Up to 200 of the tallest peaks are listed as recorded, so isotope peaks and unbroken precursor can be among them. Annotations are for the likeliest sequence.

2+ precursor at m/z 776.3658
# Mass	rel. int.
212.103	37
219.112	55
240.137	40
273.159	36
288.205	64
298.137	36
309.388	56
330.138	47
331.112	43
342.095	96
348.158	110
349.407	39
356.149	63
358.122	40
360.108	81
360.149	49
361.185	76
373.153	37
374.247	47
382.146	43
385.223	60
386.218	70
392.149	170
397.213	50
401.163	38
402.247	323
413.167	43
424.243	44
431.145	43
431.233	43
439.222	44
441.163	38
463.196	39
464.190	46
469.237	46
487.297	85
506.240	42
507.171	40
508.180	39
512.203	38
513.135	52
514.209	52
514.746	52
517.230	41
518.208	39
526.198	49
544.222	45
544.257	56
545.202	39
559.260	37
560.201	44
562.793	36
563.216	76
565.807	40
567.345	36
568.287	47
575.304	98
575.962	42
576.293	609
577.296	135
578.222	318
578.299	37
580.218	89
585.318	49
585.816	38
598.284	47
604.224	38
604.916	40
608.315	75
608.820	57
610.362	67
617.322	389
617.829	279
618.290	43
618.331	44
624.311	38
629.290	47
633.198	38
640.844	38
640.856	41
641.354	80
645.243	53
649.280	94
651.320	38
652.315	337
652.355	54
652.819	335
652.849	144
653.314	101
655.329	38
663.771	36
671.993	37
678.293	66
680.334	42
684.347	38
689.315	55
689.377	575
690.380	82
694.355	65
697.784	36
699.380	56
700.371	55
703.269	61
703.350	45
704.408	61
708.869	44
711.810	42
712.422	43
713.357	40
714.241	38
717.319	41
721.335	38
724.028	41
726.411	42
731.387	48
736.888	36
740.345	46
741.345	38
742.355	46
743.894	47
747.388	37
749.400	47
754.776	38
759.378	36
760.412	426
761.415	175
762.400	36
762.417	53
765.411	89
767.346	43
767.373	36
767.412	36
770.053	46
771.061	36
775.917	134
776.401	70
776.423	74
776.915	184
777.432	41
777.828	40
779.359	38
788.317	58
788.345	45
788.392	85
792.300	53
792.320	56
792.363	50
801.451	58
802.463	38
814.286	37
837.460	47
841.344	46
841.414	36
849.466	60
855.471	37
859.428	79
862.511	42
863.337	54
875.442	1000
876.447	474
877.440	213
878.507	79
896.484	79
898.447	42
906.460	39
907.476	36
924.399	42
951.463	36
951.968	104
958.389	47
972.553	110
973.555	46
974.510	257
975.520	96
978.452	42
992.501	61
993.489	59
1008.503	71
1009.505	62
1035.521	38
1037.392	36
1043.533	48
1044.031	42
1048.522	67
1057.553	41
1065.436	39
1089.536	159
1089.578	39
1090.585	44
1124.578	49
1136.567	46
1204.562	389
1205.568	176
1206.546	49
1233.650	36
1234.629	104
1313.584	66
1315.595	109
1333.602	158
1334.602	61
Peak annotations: 288.205 -> y2; 402.247 -> y3; 576.293 -> y4; 689.377 -> y5; 760.412 -> y6; 875.442 -> y7; 974.510 -> y8; 1089.536 -> y9; 1204.562 -> y10; 1333.602 -> y11; 219.112 -> b2; 348.158 -> b3; 792.300 -> b7; 863.337 -> b8; 385.223 -> y3-17; 559.260 -> y4-17; 1315.595 -> y11-18; 560.201 -> b5-18; 767.346 -> precursor-18^2; 507.171 -> int. FEN(deam)D; 577.296 -> y4 iso1; 578.299 -> y4 iso2; 690.380 -> y5 iso1; 761.415 -> y6 iso1; 762.417 -> y6 iso2; 876.447 -> y7 iso1; 975.520 -> y8 iso1; 1205.568 -> y10 iso1; 1334.602 -> y11 iso1
Peptide matches: {"AFEN(deam)DVDALC(pam)NLR": "99%"}
Molecular formula: C65H102N18O24S; Calculated mass: 1550.7035 Da; Intensity explained: 36%; Neutral mass: 1550.717 Da; Residues whose order the peaks leave open: A1-F2, L12-R13

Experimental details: The sample is from Homo sapiens. The sample: material: cerebral cortex; clinical group: Alzheimer disease; extract: sarkosyl-insoluble fraction. Proteins were cut into peptides with trypsin. The experiment used timsTOF Pro as its mass spectrometer.